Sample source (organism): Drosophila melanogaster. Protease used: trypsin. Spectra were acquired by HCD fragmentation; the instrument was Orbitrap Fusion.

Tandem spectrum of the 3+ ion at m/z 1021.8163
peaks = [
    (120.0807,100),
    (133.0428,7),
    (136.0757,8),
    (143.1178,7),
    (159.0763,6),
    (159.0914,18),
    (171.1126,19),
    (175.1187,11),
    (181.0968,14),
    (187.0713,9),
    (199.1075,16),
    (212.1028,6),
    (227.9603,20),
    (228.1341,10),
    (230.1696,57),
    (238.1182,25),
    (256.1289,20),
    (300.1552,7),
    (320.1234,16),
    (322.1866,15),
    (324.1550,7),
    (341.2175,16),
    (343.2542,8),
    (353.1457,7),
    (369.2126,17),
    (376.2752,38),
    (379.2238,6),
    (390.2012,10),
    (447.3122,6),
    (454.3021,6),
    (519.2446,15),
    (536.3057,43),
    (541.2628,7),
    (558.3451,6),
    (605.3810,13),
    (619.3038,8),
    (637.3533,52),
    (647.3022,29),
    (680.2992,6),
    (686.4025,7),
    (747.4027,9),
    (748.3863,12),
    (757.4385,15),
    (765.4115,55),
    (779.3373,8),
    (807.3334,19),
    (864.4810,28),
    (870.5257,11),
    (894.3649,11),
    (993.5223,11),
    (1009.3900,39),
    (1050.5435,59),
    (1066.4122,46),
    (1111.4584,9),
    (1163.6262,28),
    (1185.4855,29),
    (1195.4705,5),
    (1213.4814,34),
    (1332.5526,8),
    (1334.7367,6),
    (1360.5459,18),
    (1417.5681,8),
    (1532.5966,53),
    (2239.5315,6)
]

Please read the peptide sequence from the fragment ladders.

Precursor (3+) at m/z 1021.8163: neutral mass 3062.427 Da.

y ladder, starting at 19.018 for water plus a proton, read from the C-terminus:
y1 376.2752: +357.2574 = K(+229.16)
y2 536.3057: +160.0305 = C(+57.02)
y3 637.3533: +101.0476 = T
y4 765.4115: +128.0582 = Q
y5 864.4810: +99.0695 = V
y6 993.5223: +129.0413 = E
y7 1050.5435: +57.0212 = G
y8 1163.6262: +113.0827 = L/I
Last y ion to MH+: 1899.81 = unidentified residues

From a start of one proton (1.007), the b ions read from the N-terminal end:
b1 390.2012: +389.1939 = C(+57.02) with the terminal +229.16
b2 519.2446: +129.0434 = E
b3 647.3022: +128.0576 = Q
b4 807.3334: +160.0312 = C(+57.02)
b5 894.3649: +87.0315 = S
b6 1009.3900: +115.0251 = D
b7 1066.4122: +57.0222 = G
b8 1213.4814: +147.0692 = F
b9 1360.5459: +147.0645 = F
b10 1417.5681: +57.0222 = G
b11 1532.5966: +115.0285 = D

Between the cleavages of b 1532.5966 and y 1163.6262, by the precursor mass: 368.22 = unidentified residues

Result: [+229.1629]-C[+57.0215]EQC[+57.0215]SDGFFGD{368.22}LGEVQTC[+57.0215]K[+229.1629], incomplete where a mass is shown. L stands for leucine or isoleucine, which have the same mass.

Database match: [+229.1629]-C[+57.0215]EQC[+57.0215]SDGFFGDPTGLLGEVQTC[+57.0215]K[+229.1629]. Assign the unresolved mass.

Gap 368.22 -> PTGL (368.206)
Peptide mass: 3062.419 Da (calculated).

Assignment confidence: high, 99%
Labelled peaks:
* 120.0807 = imm(F)
* 1050.5435 = y7
* 230.1696 = tag ion
* 765.4115 = y4
* 1532.5966 = b11
* 637.3533 = y3
* 1066.4122 = b7
* 536.3057 = y2
* 1009.3900 = b6
* 376.2752 = y1
* 1213.4814 = b8
* 1185.4855 = a8
* 647.3022 = b3
* 1163.6262 = y8
* 864.4810 = y5
* 238.1182 = internal-PTG-18
* 256.1289 = internal-PTG
* 807.3334 = b4
* 171.1126 = internal-GL
* 1360.5459 = b9
* 369.2126 = internal-PTGL
* 341.2175 = internal-GLLG
* 320.1234 = internal-DGF
* 199.1075 = internal-PT
* 519.2446 = b2
* 181.0968 = internal-PT-18
* 748.3863 = y4-17
* 993.5223 = y6
* 894.3649 = b5
* 390.2012 = b1
* 228.1341 = internal-VQ
* 187.0713 = internal-GE
* 747.4027 = y4-18
* 1332.5526 = a9
* 1417.5681 = b10
* 779.3373 = a4
* 619.3038 = a3
* 300.1552 = internal-LGE
* 143.1178 = internal-GL-28
* 133.0428 = imm(C(cam))
* 159.0763 = internal-TG
* 1195.4705 = b8-18